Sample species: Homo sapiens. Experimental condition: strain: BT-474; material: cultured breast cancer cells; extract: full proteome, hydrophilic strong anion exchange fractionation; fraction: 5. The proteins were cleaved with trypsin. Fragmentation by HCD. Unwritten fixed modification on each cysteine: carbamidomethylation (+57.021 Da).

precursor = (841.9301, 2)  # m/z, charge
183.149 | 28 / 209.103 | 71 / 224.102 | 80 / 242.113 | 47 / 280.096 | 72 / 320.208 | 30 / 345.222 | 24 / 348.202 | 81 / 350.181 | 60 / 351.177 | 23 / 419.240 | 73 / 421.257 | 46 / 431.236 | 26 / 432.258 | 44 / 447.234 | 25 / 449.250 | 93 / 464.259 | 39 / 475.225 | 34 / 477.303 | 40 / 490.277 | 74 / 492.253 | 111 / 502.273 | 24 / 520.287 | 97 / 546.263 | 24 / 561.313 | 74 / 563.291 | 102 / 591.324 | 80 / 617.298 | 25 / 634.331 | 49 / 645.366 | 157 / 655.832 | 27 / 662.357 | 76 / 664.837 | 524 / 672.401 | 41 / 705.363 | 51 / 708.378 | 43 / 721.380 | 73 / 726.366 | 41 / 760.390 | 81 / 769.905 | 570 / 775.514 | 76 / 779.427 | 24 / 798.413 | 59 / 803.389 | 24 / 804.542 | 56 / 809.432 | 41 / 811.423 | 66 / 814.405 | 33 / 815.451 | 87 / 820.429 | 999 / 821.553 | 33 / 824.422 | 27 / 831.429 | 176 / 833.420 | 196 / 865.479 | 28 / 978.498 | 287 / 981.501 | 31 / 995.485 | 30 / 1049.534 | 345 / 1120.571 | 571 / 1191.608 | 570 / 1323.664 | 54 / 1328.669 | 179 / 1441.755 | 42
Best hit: [+43.0058]-TPLHAAAFADNVSGLR, probability 99%
Elemental formula: C73H115N23O23
Theoretical neutral mass: 1681.8536 Da
Precursor error: -4.7 ppm
Explained intensity: 66%
Bonds covered: 12 of 15
Protein: Serine/threonine-protein phosphatase 6 regulatory ankyrin repeat subunit C (ANKRD52, Q8NB46)
Measured neutral mass: 1681.846 Da
Residues the ladder does not order: N11-V12, G14-R16
Explained peaks: 1120.571 y11; 769.905 y15++; 1191.608 y12; 664.837 y13++; 1049.534 y10; 978.498 y9; 833.420 precursor-NH3++; 1328.669 y13; 831.429 y8; 645.366 y6; 492.253 b4; 563.291 b5; 760.390 y7; 348.202 internal-PLH; 224.102 b2-H2O; 561.313 internal-PLHAAA; 490.277 internal-PLHAA; 419.240 internal-PLHA; 721.380 y14++; 209.103 internal-HA; 705.363 b7; 634.331 b6; 242.113 b2; 432.258 y4; 1441.755 y14; 464.259 a4; 814.405 y8-NH3; 655.832 y13-H2O++; 617.298 b12-H2O++; 345.222 y3; 351.177 internal-HAAA